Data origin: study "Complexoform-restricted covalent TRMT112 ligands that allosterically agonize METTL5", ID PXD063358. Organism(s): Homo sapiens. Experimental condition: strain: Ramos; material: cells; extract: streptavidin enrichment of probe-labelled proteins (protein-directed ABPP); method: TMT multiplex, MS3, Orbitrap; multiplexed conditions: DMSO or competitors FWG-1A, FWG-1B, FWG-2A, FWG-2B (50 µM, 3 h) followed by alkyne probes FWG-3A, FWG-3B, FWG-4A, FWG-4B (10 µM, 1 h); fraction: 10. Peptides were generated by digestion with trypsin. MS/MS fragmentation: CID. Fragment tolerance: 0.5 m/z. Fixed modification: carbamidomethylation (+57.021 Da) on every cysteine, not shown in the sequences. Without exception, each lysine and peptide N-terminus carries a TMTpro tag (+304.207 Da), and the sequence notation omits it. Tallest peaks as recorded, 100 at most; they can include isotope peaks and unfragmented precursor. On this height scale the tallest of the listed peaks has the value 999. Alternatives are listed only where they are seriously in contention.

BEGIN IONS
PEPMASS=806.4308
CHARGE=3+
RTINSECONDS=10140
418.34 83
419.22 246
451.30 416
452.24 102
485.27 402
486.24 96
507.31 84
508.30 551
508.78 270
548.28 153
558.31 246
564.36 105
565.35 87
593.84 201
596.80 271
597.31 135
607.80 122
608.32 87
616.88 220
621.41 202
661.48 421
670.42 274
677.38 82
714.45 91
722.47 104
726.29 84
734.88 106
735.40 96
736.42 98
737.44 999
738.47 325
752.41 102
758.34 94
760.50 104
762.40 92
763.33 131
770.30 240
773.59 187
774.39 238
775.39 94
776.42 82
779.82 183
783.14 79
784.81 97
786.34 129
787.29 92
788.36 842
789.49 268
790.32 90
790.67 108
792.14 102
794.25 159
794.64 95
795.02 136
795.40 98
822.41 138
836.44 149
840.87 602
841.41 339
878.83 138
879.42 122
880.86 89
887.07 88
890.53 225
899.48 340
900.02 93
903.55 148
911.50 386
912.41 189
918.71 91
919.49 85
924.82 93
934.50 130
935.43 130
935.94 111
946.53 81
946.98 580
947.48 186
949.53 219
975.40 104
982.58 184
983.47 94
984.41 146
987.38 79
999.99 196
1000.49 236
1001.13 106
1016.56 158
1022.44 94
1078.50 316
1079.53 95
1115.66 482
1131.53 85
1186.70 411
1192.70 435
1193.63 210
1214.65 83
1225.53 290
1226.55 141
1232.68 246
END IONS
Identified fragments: y3 = 419.22 | y4 = 548.28 | y6 = 774.39 | y7 = 911.50 | y8 = 982.58 | y10 = 1192.70 | y10^2+ = 596.80 | y11^2+ = 670.42 | y12^2+ = 734.88 | y14^2+ = 840.87 | b1 = 418.34 | b4 = 737.44 | b6 = 949.53 | b7 = 1078.50 | b8 = 1225.53 | b12^2+ = 822.41 | b15^2+ = 999.99 | b4 isotope = 738.47 | y6 isotope = 775.39 | y7 isotope = 912.41 | y8 isotope = 983.47 | b7 isotope = 1079.53 | y10 isotope = 1193.63 | b8 isotope = 1226.55
Call: LFGDPDEFPLAHLLEPFR - 0.99
PTMs: only the fixed ones
Elemental formula: C109[13C]7H170N24[15N]2O30
Calculated monoisotopic mass: 2416.2752 Da
Precursor error: -1.9 ppm
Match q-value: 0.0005
Protein match: Programmed cell death protein 7 (PDCD7, Q8N8D1)
Position in protein: 411-428
Neutral mass: 2416.271 Da
Residues whose order the peaks leave open: F2-D4, P5-D6, P9-L10, P16-R18